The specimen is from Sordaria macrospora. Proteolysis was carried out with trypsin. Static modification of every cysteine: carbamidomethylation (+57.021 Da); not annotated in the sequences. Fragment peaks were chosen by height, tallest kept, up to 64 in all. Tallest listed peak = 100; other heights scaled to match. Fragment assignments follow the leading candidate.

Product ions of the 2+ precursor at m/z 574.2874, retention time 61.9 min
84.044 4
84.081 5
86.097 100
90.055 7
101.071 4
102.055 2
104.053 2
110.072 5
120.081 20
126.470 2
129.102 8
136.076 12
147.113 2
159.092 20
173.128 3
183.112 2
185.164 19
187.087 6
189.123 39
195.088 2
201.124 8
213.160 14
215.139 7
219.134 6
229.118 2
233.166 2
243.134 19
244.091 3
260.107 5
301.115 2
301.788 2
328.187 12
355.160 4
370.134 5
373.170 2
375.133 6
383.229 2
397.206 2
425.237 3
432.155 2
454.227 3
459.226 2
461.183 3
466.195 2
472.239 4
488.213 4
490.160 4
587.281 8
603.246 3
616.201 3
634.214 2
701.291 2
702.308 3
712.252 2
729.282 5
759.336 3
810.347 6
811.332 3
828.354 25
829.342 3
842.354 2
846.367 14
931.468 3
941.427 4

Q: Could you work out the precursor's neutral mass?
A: 1146.560 Da, obtained as 2 × (m/z − 1.00728).

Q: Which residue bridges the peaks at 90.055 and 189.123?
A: The peaks are 99.068 apart, matching valine (V) with residue mass 99.068.

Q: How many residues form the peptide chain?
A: 11 residues.

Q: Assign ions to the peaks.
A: 90.055 (y(1) +A); 189.123 (y(2) +V); 213.160 (b(2) +VL); 328.187 (b(3) +D); 459.226 (b(4) +M); 587.281 (b(5) +Q); 702.308 (b(6) +D); 759.336 (b(7) +G); 846.367 (b(8) +S); 828.354 (b(8)-H2O); 829.342 (b(8)-NH3); 941.427 (b(9)-H2O); 185.164 (a(2)); 173.128 (internal SI-CO); 183.112 (internal SI-H2O); 201.124 (internal SI); 229.118 (internal LD); 244.091 (internal QD); 260.107 (internal MQ); 301.115 (internal QDG); 373.170 (internal DGSI); 375.133 (internal DMQ); 432.155 (internal MQDG); 490.160 (internal DMQD); 84.044 (imm. Q-NH3); 86.097 (imm. L/I); 101.071 (imm. Q); 104.053 (imm. M)

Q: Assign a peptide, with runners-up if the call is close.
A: {"VLDMQDGSIVA": "99%"}

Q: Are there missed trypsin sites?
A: It has none.

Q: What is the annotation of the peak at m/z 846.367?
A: Peak at m/z 846.367, assigned b(8): the first 8 residues (VLDMQDGS), charge 1+.

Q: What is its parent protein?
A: Translation elongation factor IF5A C-terminal domain-containing protein (SMACR_01601, A0A8S8ZZ67), residues 108 to 118.

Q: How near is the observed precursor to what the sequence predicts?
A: Theoretical m/z 574.2868; mass error +1.0 ppm.